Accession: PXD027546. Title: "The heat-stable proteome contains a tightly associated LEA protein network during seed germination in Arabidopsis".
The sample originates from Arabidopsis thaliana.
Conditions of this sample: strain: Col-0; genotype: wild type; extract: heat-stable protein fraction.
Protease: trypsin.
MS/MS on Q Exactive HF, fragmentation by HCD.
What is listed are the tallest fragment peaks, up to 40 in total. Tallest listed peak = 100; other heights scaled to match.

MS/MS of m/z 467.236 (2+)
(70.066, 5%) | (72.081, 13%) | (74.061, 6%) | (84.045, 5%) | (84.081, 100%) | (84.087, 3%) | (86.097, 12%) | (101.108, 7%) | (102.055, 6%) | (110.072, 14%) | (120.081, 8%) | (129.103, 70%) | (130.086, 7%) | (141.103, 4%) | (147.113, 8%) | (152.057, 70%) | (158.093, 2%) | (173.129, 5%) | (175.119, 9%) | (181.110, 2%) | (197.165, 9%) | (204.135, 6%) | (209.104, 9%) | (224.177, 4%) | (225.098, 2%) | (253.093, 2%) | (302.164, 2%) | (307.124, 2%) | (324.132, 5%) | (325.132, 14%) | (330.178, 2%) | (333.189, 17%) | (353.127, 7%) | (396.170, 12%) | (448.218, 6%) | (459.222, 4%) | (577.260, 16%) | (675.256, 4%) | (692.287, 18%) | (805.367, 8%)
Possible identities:
#1 KLDEDASR | 99%
Modified residues: none
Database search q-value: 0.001
From protein: Late embryogenesis abundant protein At3g53040 (At3g53040, Q9LF88)
Species: Arabidopsis thaliana
Measured neutral mass: 932.457 Da
Peaks accounted for:
(70.066, 5%) "unknown" | (72.081, 13%) "unknown" | (74.061, 6%) "unknown" | (84.045, 5%) "imm. E-H2O" | (84.081, 100%) "imm. K-NH3" | (84.087, 3%) "unknown" | (86.097, 12%) "imm. L/I" | (101.108, 7%) "a1+" | (102.055, 6%) "imm. E" | (110.072, 14%) "unknown" | (120.081, 8%) "unknown" | (129.103, 70%) "unknown" | (130.086, 7%) "unknown" | (141.103, 4%) "unknown" | (147.113, 8%) "unknown" | (152.057, 70%) "unknown" | (158.093, 2%) "y1-NH3+" | (173.129, 5%) "unknown" | (175.119, 9%) "y1+" | (181.110, 2%) "unknown" | (197.165, 9%) "unknown" | (204.135, 6%) "unknown" | (209.104, 9%) "unknown" | (224.177, 4%) "b2-H2O+" | (225.098, 2%) "unknown" | (253.093, 2%) "unknown" | (302.164, 2%) "unknown" | (307.124, 2%) "unknown" | (324.132, 5%) "unknown" | (325.132, 14%) "unknown" | (330.178, 2%) "unknown" | (333.189, 17%) "y3+" | (353.127, 7%) "unknown" | (396.170, 12%) "unknown" | (448.218, 6%) "y4+" | (459.222, 4%) "unknown" | (577.260, 16%) "y5+" | (675.256, 4%) "y6-NH3+" | (692.287, 18%) "y6+" | (805.367, 8%) "y7+"